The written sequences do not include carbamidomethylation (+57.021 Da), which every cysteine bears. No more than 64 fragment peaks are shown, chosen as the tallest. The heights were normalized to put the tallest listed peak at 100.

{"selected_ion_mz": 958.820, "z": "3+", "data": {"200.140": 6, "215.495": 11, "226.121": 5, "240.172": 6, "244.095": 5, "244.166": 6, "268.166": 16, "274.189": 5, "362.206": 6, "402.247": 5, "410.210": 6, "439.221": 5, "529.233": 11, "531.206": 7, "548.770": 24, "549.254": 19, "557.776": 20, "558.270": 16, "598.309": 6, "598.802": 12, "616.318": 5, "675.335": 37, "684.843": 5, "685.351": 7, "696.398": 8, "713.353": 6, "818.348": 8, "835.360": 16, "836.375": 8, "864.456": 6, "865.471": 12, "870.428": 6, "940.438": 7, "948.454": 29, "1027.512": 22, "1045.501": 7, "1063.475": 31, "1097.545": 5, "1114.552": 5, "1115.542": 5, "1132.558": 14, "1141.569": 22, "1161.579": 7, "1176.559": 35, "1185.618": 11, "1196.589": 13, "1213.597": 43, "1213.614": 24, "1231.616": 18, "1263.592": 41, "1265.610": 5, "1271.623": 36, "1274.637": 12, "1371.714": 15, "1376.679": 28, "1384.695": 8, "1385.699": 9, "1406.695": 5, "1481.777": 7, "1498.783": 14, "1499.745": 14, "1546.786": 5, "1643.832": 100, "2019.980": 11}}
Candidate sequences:
1) QVGSHAGLHSASVPGILSLDLCPTDTNK 90%
Mods: only the fixed ones
Protein: Pre-mRNA-processing factor 19 (prpf19, Q7ZV92)
Location: 210-237
Measured neutral mass: 2873.438 Da
Order not shown by the fragments: Q1-S12, P23-D25, T26-K28
Annotation:
1643.832 y15
1263.592 y11
675.335 y6
1176.559 y10
1063.475 y9
948.454 y8
1376.679 y12
1213.614 b13-18
1027.512 b11-18
557.776 b12-18(2+)
1231.616 b13
558.270 b12-17(2+)
835.360 y7
268.166 internal PGI
1132.558 b12
1498.783 b16
1385.699 b15
818.348 y7-17
1481.777 b16-17
870.428 b9-17
362.206 y3
200.140 a2
616.318 b13(2+)
684.843 b15-17(2+)
1115.542 b12-17
1114.552 b12-18
1546.786 y14

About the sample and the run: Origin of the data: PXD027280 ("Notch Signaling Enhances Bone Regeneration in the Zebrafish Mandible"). The sample under study is from Danio rerio. The sample: material: regenerating mandible tissue. Enzymatic digestion was performed using trypsin. MS instrument: Q Exactive HF. Fragment m/z values are singly charged equivalents where a charge could be assigned, and as recorded otherwise.